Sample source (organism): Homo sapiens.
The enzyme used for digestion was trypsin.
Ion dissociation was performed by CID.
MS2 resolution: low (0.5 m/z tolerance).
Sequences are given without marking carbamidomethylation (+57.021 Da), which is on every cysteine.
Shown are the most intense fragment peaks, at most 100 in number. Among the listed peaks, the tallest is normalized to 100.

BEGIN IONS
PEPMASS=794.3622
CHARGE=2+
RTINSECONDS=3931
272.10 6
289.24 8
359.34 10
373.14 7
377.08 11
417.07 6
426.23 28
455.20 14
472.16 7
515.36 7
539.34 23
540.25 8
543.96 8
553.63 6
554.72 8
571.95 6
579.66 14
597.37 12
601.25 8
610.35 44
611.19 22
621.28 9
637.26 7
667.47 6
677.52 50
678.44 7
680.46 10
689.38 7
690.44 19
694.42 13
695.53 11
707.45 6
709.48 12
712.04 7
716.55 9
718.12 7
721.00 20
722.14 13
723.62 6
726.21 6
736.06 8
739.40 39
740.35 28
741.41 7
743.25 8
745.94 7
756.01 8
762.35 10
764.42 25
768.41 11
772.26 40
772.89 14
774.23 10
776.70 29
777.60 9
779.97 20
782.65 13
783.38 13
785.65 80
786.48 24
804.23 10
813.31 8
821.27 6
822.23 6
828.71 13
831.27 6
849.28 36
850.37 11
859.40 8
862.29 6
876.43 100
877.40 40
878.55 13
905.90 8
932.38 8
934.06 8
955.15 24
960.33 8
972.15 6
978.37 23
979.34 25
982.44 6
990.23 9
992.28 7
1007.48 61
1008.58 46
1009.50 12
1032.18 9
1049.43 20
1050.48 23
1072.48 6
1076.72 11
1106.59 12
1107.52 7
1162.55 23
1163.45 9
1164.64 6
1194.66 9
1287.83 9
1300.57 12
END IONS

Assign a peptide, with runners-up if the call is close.
FSCSVMHEALHNR
ID confidence: 99%
Lower-ranked matches: none in contention

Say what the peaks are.
y2-NH3 272.10
y2 289.24
b3-H2O 377.08
y3 426.23
y4 539.34
y4 isotope 540.25
y10 2+ 597.37
y5 610.35
y5 isotope 611.19
y11 2+ 677.52
y12 2+ 721.00
y6 739.40
p-H2O 2+ 785.65
b7-H2O 831.27
b7 849.28
b7 isotope 850.37
y7-NH3 859.40
y7 876.43
y7 isotope 877.40
b8-H2O 960.33
b8 978.37
y8 1007.48
y8 isotope 1008.58
b9 1049.43
y9 1106.59
y9 isotope 1107.52
b10 1162.55
b10 isotope 1163.45

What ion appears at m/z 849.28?
m/z 849.28 is assigned as b7, that is, the first 7 residues (FSCSVMH), charge 1+.

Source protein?
Immunoglobulin heavy constant gamma 3 (IGHG3, P01860), residues 353 to 365.